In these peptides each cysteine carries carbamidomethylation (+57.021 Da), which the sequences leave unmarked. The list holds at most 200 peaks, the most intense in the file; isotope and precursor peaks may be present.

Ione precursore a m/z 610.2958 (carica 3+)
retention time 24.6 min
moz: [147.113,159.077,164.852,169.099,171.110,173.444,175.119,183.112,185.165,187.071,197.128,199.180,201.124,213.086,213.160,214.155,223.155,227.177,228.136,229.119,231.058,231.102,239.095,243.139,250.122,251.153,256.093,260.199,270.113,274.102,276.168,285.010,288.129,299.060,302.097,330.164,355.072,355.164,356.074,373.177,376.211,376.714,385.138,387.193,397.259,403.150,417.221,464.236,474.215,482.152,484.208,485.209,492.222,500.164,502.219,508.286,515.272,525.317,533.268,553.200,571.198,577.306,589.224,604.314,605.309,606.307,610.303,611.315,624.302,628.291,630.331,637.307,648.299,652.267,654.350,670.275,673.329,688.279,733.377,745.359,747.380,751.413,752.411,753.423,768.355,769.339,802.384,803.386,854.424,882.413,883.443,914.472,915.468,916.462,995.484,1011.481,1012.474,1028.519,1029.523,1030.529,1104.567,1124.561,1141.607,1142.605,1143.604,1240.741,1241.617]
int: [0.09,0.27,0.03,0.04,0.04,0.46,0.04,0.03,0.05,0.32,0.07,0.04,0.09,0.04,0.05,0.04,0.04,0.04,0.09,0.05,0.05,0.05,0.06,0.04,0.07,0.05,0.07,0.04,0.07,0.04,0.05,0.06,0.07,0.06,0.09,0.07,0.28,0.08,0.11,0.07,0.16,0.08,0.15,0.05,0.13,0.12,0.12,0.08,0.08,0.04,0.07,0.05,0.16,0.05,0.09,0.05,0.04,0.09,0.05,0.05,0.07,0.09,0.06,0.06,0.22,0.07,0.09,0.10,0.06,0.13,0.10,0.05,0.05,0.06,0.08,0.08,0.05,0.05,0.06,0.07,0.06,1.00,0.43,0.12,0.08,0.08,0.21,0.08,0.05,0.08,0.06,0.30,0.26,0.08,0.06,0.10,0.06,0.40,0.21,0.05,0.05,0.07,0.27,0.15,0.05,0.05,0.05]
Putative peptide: ADDGTEVINYPEQHIK
ID confidence: near certain
Explained intensity: 54%
Bond coverage: 12 of 15
Organism: Fusobacterium nucleatum
Observed mass: 1827.866 Da
Residues the ladder does not order: A1-D2, G4-E6
Marked peaks:
y6+: 751.413
y6+ isotope: 752.411
y8+: 1028.519
b2+: 187.071
y7+: 914.472
a2+: 159.077
y9+: 1141.607
y7+ isotope: 915.468
int PEQHI: 605.309
y8+ isotope: 1029.523
int PEQH: 492.222
y6++: 376.211
y9+ isotope: 1142.605
y3+: 397.259
int DGTE: 403.150
y8-NH3+: 1011.481
b3+: 302.097
y1+: 147.113
int EV-CO: 201.124
y4+: 525.317
int IN: 228.136
int PEQ: 355.164
y5+: 654.350
y6++ isotope: 376.714
b7-H2O+: 670.275
int PEQHI isotope: 606.307
b6-H2O+: 571.198
y9-NH3+: 1124.561
b6+: 589.224
int VI-CO: 185.165
int HI: 251.153
y9+ 2nd isotope: 1143.604
y4-NH3+: 508.286
int EV: 229.119
b7+: 688.279
y8+ 2nd isotope: 1030.529
int VI: 213.160
y2+: 260.199
a3+: 274.102
int HI-CO: 223.155

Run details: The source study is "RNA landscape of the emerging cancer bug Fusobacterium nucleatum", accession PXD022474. The sample analysed here came from Fusobacterium nucleatum subsp. nucleatum ATCC 23726. Conditions of this sample: strain: ATCC 23726. The peptides come from proteins digested with trypsin. These are HCD spectra acquired on Orbitrap Fusion.